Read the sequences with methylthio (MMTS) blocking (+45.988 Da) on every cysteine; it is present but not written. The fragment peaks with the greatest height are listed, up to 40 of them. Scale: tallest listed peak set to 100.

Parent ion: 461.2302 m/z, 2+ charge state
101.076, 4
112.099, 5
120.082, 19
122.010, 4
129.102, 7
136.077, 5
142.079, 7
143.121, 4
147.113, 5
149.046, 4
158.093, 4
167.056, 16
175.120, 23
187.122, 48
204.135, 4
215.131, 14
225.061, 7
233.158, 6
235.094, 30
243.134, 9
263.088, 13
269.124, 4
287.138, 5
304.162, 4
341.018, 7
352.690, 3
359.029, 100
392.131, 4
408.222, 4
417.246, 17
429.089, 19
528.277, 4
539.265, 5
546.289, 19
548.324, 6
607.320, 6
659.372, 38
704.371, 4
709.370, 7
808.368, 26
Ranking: {"LCLEIER": 0.99}
Theoretical neutral mass: 920.4460 Da
Precursor mass error: -0.1 ppm
Bonds covered: 6 of 6
Residues whose order the peaks leave open: none
Fragment annotation: 175.12 y1, 304.16 y2, 417.25 y3, 546.29 y4, 659.37 y5, 808.37 y6, 263.09 b2, 158.09 y1-17, 287.14 y2-17, 528.28 y4-18, 235.09 a2, 392.13 CLE internal

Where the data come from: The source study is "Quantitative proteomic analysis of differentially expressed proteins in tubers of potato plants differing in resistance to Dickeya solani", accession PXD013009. The sample originates from Solanum tuberosum. Recorded for this sample: material: tuber tissue. The sample was digested using trypsin. Instrument of acquisition: Q Exactive.